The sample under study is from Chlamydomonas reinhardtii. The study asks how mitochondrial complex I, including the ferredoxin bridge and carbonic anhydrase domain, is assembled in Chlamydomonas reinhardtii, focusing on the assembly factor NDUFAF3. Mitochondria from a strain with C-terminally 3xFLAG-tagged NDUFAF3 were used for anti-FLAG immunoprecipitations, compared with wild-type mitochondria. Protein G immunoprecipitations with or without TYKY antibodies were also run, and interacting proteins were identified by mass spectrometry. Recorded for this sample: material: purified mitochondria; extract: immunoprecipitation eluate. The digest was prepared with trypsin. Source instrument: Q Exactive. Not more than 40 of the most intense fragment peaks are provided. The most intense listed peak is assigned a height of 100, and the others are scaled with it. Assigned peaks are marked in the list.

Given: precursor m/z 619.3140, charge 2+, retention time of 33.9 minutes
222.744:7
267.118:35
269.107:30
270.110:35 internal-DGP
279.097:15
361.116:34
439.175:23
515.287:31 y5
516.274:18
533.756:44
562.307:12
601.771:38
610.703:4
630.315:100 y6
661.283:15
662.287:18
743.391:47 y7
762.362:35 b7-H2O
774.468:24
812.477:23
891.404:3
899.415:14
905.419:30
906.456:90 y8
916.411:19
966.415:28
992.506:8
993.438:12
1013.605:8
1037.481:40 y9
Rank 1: SLMYLDGPDVK
Chance of being right: 99%
Not ruled out: -
Mods: none | Chemical formula: C55H88N12O18S | Monoisotopic mass: 1236.6060 Da | Mass error: +6.0 ppm | Cleavages seen: 5 of 10 | Protein match: ADP-ribosylglycohydrolase (CHLRE_11g477950v5, A0A2K3D8I0) | Protein positions: 239-249 | Protein's organism: Chlamydomonas reinhardtii | Order taken from the database: S1-L2, G7-K11